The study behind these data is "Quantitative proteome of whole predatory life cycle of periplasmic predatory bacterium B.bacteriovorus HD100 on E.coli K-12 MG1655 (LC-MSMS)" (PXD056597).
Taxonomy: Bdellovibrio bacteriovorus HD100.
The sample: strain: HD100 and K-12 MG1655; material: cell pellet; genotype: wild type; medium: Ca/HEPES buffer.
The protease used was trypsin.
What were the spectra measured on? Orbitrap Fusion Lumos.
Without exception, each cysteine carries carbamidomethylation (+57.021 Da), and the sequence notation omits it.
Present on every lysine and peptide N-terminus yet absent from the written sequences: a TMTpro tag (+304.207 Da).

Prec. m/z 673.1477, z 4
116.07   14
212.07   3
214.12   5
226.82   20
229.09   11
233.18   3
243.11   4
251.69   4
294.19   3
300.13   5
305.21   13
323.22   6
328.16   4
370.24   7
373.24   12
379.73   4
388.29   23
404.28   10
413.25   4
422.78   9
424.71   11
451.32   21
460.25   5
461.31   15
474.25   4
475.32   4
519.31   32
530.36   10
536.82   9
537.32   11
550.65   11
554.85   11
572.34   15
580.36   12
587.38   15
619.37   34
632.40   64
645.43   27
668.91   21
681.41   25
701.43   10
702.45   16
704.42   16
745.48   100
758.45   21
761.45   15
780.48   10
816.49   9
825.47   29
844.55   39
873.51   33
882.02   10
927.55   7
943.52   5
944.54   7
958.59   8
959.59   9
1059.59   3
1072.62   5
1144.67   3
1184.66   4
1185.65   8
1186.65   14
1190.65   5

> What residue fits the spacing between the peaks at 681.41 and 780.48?
Gap: 99.07 | Match: valine (V) | Residue mass: 99.07

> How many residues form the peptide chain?
Number of residues: 16.

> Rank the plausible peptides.
GLSNKEVANQLFVTEK
How sure: 99%

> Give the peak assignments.
y_1 (451.32); y_2 (580.36); y_3 (681.41); y_4 (780.48); y_5 (927.55); b_2 (475.32); b_5^2 (554.85); b_6^2 (619.37); b_7^2 (668.91); b_8^2 (704.42); b_9^2 (761.45); b_10^2 (825.47); b_11^2 (882.02); b_11-17^2 (873.51); intact tag (305.21)

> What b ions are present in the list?
b2, b5, b6, b7, b8, b9, b10 and b11.

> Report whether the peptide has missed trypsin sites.
The missed-cleavage count is 1, with no cut after K5.

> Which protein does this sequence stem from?
Putative transcriptional regulator, LuxR family (Bd1826, Q6MM22), residues 25 to 40.